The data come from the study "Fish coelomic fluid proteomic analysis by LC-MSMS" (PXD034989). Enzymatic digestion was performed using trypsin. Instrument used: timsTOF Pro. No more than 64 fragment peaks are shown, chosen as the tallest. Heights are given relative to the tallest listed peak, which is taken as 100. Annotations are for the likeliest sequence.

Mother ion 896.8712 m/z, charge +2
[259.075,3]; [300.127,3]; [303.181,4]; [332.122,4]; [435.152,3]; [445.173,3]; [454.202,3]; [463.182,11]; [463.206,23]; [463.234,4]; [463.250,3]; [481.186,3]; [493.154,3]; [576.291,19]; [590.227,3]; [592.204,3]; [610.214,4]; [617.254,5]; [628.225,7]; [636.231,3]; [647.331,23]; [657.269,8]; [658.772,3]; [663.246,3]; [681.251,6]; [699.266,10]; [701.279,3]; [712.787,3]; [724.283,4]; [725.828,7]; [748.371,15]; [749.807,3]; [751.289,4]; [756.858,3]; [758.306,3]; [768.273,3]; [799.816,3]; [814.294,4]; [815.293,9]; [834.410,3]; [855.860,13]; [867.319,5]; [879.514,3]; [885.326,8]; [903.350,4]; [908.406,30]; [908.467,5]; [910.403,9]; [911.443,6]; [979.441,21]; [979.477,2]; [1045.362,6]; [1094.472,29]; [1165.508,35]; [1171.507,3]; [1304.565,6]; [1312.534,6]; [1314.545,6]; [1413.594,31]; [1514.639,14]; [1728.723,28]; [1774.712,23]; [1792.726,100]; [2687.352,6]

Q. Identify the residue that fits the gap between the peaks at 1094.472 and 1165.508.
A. The match is alanine (A): gap 71.036, residue mass 71.037.

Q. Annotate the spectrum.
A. 303.181 y2 +QR | 463.206 y3 +C(cam) | 576.291 y4 +L | 647.331 y5 +A | 748.371 y6 +T | 908.406 y7 +C(cam) | 979.441 y8 +A | 1094.472 y9 +D | 1165.508 y10 +A | 1312.534 y11 +M(ox) | 1413.594 y12 +T | 1514.639 y13 +T | 481.186 b4 | 628.225 b5 +M(ox) | 699.266 b6 +A | 814.294 b7 +D | 885.326 b8 +A | 1045.362 b9 +C(cam) | 463.182 b4-H2O | 610.214 b5-H2O | 681.251 b6-H2O | 867.319 b8-H2O | 1792.726 parent | 435.152 int. TM(ox)AD

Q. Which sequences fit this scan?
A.
- YDTTM(ox)ADAC(cam)TALC(cam)QR	high

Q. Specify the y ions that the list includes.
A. y2, y3, y4, y5, y6, y7, y8, y9, y10, y11, y12 and y13.

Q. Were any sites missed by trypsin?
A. Missed sites: 0.

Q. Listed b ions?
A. b4, b5, b6, b7, b8 and b9.

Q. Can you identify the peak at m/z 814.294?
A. At m/z 814.294 the ion is b7, which denotes the first 7 residues (YDTTMAD), charge 1+.